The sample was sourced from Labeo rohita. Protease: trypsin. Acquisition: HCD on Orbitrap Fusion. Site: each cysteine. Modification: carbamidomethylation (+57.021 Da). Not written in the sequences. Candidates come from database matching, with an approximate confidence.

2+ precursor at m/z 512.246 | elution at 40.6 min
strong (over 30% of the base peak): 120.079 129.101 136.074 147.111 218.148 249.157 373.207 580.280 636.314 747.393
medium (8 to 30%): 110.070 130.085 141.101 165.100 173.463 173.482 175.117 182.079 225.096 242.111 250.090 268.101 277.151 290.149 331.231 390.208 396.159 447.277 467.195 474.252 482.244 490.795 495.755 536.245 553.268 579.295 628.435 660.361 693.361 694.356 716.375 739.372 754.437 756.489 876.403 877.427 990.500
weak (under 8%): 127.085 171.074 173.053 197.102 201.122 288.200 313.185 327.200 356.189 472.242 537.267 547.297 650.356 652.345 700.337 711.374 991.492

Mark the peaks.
{"147.111": "y1 +K", "373.207": "y3 +PE", "474.252": "y4 +T", "716.375": "y6 +EL", "876.403": "y7 +C", "129.101": "y1-H2O", "130.085": "y1-NH3", "120.079": "imm F"}

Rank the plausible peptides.
FCELTPEK - 99%

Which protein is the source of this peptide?
T-complex protein 1 subunit epsilon (H4Q32_020251, A0ABQ8LF92), residues 345 to 352 (other genes whose proteins hold it: 1).

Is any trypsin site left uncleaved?
None present.